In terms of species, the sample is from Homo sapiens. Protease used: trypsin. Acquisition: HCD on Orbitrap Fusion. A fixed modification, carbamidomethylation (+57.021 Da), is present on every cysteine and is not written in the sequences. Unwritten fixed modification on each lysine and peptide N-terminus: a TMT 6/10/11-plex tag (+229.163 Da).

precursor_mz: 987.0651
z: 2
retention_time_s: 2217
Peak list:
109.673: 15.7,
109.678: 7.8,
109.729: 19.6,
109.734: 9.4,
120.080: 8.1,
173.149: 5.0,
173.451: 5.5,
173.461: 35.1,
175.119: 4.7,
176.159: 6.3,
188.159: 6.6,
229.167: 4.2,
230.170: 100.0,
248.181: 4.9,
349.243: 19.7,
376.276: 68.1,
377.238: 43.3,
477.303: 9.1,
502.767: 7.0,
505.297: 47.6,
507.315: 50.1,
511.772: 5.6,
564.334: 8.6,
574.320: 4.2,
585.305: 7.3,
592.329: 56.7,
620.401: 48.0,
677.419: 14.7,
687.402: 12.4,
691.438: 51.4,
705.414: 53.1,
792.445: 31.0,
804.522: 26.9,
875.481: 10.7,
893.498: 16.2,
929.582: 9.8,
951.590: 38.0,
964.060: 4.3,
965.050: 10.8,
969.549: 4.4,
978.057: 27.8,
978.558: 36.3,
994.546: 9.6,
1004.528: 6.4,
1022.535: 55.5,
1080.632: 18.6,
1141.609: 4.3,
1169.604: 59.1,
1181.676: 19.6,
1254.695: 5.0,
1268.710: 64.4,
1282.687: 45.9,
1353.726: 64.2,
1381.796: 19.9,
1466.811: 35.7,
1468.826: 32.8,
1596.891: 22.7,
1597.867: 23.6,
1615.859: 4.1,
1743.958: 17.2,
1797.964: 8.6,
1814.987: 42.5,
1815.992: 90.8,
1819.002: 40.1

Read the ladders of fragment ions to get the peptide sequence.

Precursor m/z = 987.0651, charge = 2+, neutral mass = 1972.116 Da.

y series, read from the C-terminus, beginning at water plus a proton (19.018):
y1 376.276: +357.258 = K(+229.16)
y2 507.315: +131.039 = M
y3 620.401: +113.086 = L/I
y4 691.438: +71.037 = A
y5 804.522: +113.084 = L/I
y6 951.590: +147.068 = F
y7 1080.632: +129.042 = E
y8 1181.676: +101.044 = T
y9 1268.710: +87.034 = S
y10 1381.796: +113.086 = L/I
y11 1468.826: +87.030 = S
y12 1596.891: +128.065 = Q
Subtract the last y ion from the whole peptide (MH+): 376.23 = F with the terminal +229.16

b ladder, read from the N-terminal end, beginning with a proton (1.007):
b1 377.238: +376.231 = F with the terminal +229.16
b2 505.297: +128.059 = Q
b3 592.329: +87.032 = S
b4 705.414: +113.085 = L/I
b5 792.445: +87.031 = S
b6 893.498: +101.053 = T
b7 1022.535: +129.037 = E
b8 1169.604: +147.069 = F
b9 1282.687: +113.083 = L/I
b10 1353.726: +71.039 = A
b11 1466.811: +113.085 = L/I
From: last b ion; to: whole peptide (MH+ - H2O); difference: 488.30 = perhaps K(+229.16) + M (order unknown)

The assignment is FQSISTEFLALMK, and calculation gives its mass as 1972.111 Da. Note that the steps do not separate L from I.

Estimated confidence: 99%
Ions assigned: 376.276 = y1 | 507.315 = y2 | 620.401 = y3 | 691.438 = y4 | 804.522 = y5 | 951.590 = y6 | 1080.632 = y7 | 1181.676 = y8 | 1268.710 = y9 | 1381.796 = y10 | 1468.826 = y11 | 1596.891 = y12 | 377.238 = b1 | 505.297 = b2 | 592.329 = b3 | 705.414 = b4 | 792.445 = b5 | 893.498 = b6 | 1022.535 = b7 | 1169.604 = b8 | 1282.687 = b9 | 1353.726 = b10 | 1466.811 = b11 | 574.320 = b3-H2O | 687.402 = b4-H2O | 875.481 = b6-H2O | 1004.528 = b7-H2O | 349.243 = a1 | 477.303 = a2 | 564.334 = a3 | 677.419 = a4 | 994.546 = a7 | 1141.609 = a8 | 1254.695 = a9 | 978.057 = p-H2O^2 | 978.558 = p-NH3^2 | 120.080 = immonium F | 230.170 = tag ion